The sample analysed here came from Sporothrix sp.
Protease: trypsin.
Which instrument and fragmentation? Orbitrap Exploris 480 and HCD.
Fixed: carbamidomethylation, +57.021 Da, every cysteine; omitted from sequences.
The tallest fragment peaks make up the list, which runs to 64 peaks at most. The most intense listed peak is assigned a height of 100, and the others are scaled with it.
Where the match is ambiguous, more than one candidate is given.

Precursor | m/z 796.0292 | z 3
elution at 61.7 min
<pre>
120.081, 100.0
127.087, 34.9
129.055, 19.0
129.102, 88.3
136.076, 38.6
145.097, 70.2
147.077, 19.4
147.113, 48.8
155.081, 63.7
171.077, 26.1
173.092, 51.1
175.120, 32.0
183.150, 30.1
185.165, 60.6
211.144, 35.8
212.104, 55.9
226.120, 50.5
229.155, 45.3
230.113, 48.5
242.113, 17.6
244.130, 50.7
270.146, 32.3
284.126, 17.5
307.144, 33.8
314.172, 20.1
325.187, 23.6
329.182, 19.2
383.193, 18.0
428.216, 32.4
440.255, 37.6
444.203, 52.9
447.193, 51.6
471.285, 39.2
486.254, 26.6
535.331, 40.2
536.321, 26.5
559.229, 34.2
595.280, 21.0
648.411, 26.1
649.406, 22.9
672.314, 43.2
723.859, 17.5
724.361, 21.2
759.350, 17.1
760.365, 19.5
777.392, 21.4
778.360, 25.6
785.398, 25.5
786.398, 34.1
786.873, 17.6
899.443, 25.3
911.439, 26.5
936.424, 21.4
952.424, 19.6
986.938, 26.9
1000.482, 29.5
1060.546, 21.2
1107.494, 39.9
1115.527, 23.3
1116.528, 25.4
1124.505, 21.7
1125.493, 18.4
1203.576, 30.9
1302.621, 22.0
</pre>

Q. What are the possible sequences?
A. ATAGDTHLGGQDFDTNLLDHCK
Estimated confidence: very strong

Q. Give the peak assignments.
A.
* 120.081 = immonium F
* 129.102 = y1-H2O+
* 145.097 = a2+
* 147.113 = y1+
* 155.081 = b2-H2O+
* 173.092 = b2+
* 212.104 = int(TAG-H2O)
* 226.120 = b3-H2O+
* 230.113 = int(TAG)
* 244.130 = b3+
* 307.144 = y2+
* 329.182 = int(TNL)
* 444.203 = y3+
* 559.229 = y4+
* 672.314 = y5+
* 785.398 = y6+
* 899.443 = y7+
* 1000.482 = y8+
* 1107.494 = y20++
* 1115.527 = y9+
* 1116.528 = y9+ isotope
* 1124.505 = b12+